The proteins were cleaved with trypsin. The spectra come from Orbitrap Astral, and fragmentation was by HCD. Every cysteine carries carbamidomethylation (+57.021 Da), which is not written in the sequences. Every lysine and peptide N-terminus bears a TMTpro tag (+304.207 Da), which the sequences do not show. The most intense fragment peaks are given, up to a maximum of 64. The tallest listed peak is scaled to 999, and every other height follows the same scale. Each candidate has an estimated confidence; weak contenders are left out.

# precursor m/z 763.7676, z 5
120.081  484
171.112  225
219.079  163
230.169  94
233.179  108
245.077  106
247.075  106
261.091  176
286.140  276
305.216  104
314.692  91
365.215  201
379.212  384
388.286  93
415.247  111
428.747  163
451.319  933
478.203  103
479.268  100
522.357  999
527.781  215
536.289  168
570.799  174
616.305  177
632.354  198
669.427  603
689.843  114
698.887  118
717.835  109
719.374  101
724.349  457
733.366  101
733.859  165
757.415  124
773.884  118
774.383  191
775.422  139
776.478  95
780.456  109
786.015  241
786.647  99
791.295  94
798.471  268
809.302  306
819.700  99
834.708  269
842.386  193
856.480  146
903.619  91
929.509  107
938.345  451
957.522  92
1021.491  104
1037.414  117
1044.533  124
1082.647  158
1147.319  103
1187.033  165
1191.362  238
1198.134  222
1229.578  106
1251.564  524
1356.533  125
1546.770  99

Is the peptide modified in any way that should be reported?
No, there is none to report.

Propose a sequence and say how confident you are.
{"HSVEVTNCFSVPHNESEDEVAVDMEFAK": "near certain, 99%"}

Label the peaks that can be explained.
y2 (522.357), y1 (451.319), y3 (669.427), b19++ (1251.564), F immonium (120.081), b10-H2O++ (724.349), b4++ (379.212), int(AVD) (286.140), b19+++ (834.708), y4 (798.471), int(VA) (171.112), b7-NH3++ (527.781), b11-NH3++ (774.383), b8++ (616.305), int(ME) (261.091), b7++ (536.289), b18++ (1187.033), b5++ (428.747), int(DM-CO) (219.079), b5 (856.480), y6 (1044.533), b4 (757.415), b11-H2O++ (773.884), b9++ (689.843), y4-H2O (780.456), y5 (929.509), int(DM) (247.075), int(ED) (245.077), tag ion (305.216), b15++ (1021.491), int(PHNE) (478.203), b10++ (733.366), b6++ (479.268), b11-H2O (1546.770), b6 (957.522), b3++ (314.692)

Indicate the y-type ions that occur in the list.
y1, y2, y3, y4, y5 and y6.

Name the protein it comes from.
Eukaryotic translation initiation factor 3 subunit F (EIF3F, O00303), residues 127 to 154.

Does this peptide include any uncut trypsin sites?
None were missed.